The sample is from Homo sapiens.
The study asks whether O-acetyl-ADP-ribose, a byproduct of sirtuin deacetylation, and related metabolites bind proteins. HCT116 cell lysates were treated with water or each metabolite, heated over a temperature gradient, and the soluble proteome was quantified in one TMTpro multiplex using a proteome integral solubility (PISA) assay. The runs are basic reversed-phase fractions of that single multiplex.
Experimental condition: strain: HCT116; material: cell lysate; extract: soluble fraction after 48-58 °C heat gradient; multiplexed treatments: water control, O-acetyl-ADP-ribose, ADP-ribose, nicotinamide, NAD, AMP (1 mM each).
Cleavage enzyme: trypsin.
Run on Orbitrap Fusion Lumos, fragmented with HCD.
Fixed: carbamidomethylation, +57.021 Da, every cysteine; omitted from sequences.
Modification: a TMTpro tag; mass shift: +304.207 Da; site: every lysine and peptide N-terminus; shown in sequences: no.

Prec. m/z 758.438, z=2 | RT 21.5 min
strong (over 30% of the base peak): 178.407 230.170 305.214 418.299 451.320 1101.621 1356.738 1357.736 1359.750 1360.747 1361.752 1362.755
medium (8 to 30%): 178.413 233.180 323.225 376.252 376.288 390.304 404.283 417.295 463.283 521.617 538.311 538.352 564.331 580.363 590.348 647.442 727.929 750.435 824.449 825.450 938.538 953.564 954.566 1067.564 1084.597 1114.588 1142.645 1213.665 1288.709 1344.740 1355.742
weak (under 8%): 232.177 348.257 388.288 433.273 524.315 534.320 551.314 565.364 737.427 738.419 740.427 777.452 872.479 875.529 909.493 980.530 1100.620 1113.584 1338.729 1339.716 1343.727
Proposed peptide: GATIEMASK
Confidence: 0.85
Lower-ranked matches: none close
Backbone bonds with an ion: 5 of 8 | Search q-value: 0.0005 | Protein's organism: Homo sapiens | Precursor neutral mass: 1514.861 Da
Fragment annotation: 305.214 = cleaved tag; 433.273 = b2; 451.320 = y1; 534.320 = b3; 538.352 = y2; 740.427 = y4